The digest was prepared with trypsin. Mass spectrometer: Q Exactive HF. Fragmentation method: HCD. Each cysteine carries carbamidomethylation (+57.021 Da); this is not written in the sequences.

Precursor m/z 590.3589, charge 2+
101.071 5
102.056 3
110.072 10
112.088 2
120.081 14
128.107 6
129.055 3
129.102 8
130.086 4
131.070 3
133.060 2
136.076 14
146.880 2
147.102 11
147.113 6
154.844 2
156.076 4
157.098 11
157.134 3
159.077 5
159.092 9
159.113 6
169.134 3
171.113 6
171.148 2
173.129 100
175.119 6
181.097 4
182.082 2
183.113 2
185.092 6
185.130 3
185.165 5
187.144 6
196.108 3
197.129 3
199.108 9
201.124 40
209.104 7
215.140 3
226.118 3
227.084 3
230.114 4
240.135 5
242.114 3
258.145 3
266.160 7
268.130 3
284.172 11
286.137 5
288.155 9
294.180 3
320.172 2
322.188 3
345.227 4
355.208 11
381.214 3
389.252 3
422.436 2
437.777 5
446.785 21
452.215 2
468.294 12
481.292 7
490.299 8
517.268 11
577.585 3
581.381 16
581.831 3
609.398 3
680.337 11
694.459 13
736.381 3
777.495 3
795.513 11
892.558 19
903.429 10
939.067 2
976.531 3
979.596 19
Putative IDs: {"SISPTILIAHK": "firm"}
Modified residues: none
Formula: C54H94N14O15
Monoisotopic mass: 1178.7023 Da
Error: +0.8 ppm
Matched intensity: 67%
Bonds covered: 9 of 10
Precursor neutral mass: 1178.703 Da
Specificity: one end was not made by the enzyme
Residues the ladder does not order: S1-I2
Annotated peaks: a(2) at 173.129, b(2) at 201.124, y(8)^2+ at 446.785, y(8) at 892.558, y(9) at 979.596, y(5) at 581.381, y(6) at 694.459, y(4) at 468.294, SP-28 internal at 157.098, y(7) at 795.513, y(2) at 284.172, y(3) at 355.208, imm H at 110.072, PT internal at 199.108, b(3) at 288.155, y(9)^2+ at 490.299, y(1)-18 at 129.102, y(9)-18^2+ at 481.292, y(2)-18 at 266.160, AH internal at 209.104, SP internal at 185.092, y(1) at 147.113, PT-28 internal at 171.113, TI-28 internal at 187.144, y(8)-18^2+ at 437.777, PT-18 internal at 181.097, y(1)-17 at 130.086, IA-28 internal at 157.134, y(7)-18^2+ at 389.252, y(7)-18 at 777.495, IAH internal at 322.188, TI-18 internal at 197.129, PTILIA internal at 609.398, TI internal at 215.140, IA internal at 185.130, b(2)-18 at 183.113